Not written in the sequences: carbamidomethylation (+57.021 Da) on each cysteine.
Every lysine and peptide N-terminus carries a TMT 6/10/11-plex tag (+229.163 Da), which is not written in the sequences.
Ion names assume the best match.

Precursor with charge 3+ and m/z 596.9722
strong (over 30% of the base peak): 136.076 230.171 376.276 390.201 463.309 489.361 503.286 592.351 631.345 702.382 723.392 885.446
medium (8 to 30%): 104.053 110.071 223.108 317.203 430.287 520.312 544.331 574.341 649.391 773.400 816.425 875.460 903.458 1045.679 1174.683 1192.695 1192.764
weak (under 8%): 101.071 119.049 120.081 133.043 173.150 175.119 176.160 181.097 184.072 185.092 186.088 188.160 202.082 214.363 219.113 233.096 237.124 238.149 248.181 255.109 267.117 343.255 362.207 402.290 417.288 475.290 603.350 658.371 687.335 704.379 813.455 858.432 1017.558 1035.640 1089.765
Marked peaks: 101.071 -> Imm-Q; 104.053 -> Imm-M; 133.043 -> Imm-C(cam); 136.076 -> Imm-Y; 184.072 -> int NS-H2O; 186.088 -> int AN; 202.082 -> int NS; 230.171 -> tag ion; 362.207 -> a1; 376.276 -> y1; 390.201 -> b1; 463.309 -> y2; 475.290 -> a2; 503.286 -> b2; 574.341 -> y3-H2O; 592.351 -> y3; 603.350 -> a3; 631.345 -> b3; 702.382 -> b4; 723.392 -> y4; 816.425 -> b5; 875.460 -> a6; 885.446 -> b6-H2O; 903.458 -> b6
What it could be:
- CLQANSYMESK [0.99]
Modified residues: only the fixed ones; Precursor mass error: -0.2 ppm; Intensity explained: 65%; Bonds covered: 10 of 10; Protein match: Cx9C motif-containing protein 4 (CMC4, P56277)

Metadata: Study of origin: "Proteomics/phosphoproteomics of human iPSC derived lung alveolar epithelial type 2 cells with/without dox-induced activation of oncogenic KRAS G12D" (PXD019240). Sample species: Homo sapiens. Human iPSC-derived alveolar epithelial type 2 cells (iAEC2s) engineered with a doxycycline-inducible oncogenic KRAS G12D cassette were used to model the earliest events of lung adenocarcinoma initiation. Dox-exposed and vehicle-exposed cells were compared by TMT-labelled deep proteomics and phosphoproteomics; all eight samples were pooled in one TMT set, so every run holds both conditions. Experimental condition: strain: iPSC line with NKX2-1 GFP and SFTPC tdTomato reporters; material: iPSC-derived alveolar epithelial type 2 cells; genotype: doxycycline-inducible KRAS G12D in AAVS1; extract: whole proteome; tmt mix: doxycycline vs vehicle. Protease for the digest: trypsin. MS instrument: Q Exactive HF-X. Processing: isotope clusters collapsed and converted to charge 1; other peaks left as measured.